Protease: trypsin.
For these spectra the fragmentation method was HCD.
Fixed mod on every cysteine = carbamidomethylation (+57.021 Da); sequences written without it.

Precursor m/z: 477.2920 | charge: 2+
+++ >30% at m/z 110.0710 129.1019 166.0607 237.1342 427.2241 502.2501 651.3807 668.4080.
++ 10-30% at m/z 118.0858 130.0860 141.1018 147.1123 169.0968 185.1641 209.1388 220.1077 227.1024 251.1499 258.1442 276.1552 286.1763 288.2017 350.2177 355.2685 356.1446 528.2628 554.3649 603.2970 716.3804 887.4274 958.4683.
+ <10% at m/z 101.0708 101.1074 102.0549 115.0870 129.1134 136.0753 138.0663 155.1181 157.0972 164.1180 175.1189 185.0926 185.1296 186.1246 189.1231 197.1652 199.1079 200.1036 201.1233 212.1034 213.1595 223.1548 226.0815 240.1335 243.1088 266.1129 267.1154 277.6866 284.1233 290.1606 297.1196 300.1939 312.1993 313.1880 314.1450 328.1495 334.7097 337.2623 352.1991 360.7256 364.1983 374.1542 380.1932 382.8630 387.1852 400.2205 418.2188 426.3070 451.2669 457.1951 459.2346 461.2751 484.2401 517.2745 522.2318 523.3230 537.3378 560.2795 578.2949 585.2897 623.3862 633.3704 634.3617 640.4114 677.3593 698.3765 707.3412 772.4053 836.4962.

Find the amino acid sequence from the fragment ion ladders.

Precursor: m/z 477.2920; charge: 2+; neutral mass: 952.569 Da.

y series, reading in from the C-terminus, initial value water plus a proton (19.018):
y1 118.0858: +99.0680 = V
y2 189.1231: +71.0373 = A
y3 286.1763: +97.0532 = P
y4 400.2205: +114.0442 = N
MH+ minus the last y ion: 553.36 = unidentified residues

The b series goes from the N-terminus, and its starting value is a proton (1.007):
b 355.2685: +354.2612 = unidentified residues
b 426.3070: +71.0385 = A
b 554.3649: +128.0579 = Q
b 668.4080: +114.0431 = N
b 836.4962: +168.0882 = maybe A + P; order not shown
From the final b ion to the whole peptide (MH+ minus water): 99.07 = V

From these steps alone: [354.2612 Da]AQNPAV.

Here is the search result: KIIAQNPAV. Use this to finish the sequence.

KII weighs 354.263, for the gap of 354.2612.
Its calculated mass is 952.571 Da, and the precursor gives 952.569.

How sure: high
Fragment matches:
- 668.41: b6+
- 651.38: b6-NH3+
- 286.18: y3+
- 554.36: b5+
- 118.09: y1+
- 355.27: b3+
- 334.71: b6++
- 314.15: internal-AQN
- 277.69: b5++
- 426.31: b4+
- 640.41: a6+
- 400.22: y4+
- 836.50: b8+
- 537.34: b5-NH3+
- 189.12: y2+
- 101.07: imm. Q
- 313.19: internal-IAQ
- 337.26: b3-H2O+
- 101.11: a1+
Probably co-isolated: VHLTPEEK (2+, m/z 476.76): y1+ 147.11, b2+ 237.13, y2+ 276.16, b3+ 350.22, b4+ 451.27, y4+ 502.25, y5+ 603.30, b6+ 677.36, y6+ 716.38